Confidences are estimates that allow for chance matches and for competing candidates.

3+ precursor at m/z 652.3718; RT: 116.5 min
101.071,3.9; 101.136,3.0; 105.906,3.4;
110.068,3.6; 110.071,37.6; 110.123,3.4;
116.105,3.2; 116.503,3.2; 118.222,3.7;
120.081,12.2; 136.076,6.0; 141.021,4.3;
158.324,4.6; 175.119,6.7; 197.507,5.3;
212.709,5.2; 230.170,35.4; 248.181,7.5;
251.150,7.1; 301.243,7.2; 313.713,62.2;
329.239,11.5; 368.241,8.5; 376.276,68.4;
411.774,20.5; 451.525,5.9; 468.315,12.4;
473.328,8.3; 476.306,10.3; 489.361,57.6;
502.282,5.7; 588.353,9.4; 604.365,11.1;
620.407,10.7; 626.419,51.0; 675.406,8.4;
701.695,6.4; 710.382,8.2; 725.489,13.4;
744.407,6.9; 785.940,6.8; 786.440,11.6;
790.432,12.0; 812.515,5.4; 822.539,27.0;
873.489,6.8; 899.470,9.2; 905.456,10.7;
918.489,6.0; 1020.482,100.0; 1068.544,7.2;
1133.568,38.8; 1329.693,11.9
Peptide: (tmt)-VFQADN(deam)DLPVHLK(tmt), almost certain
Elemental formula: C84[13C]8H145N19[15N]2O25 | Theoretical neutral mass: 1954.0930 Da | Matched intensity: 77% | Bonds covered: 12 of 12 | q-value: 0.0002 | Protein match: Cytochrome c oxidase subunit 7A1, mitochondrial (SAMD13, A0ABI7ZTB0) | Position in protein: 71-83 | Protein's organism: Felis catus | Precursor neutral mass: 1954.094 Da | Residues whose order the peaks leave open: none
Peak identities: b7 at 1020.48, y1 at 376.28, y3(2+) at 313.71, y2 at 489.36, y3 at 626.42, b8 at 1133.57, imm(H) at 110.07, whole tag at 230.17, y5 at 822.54, y5(2+) at 411.77, y4 at 725.49, y6(2+) at 468.32, imm(F) at 120.08, b5 at 790.43, b10 at 1329.69, b1 at 329.24, b3 at 604.37, b6 at 905.46, b2 at 476.31, b4 at 675.41, a1 at 301.24, internal HL at 251.15, imm(Q) at 101.07

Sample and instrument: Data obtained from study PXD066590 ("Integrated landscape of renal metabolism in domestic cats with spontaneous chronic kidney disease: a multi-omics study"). organism=Felis catus. Recorded for this sample: material: kidney medulla. Peptides were produced with trypsin as the protease. Mass spectrometer used: Orbitrap Fusion Lumos.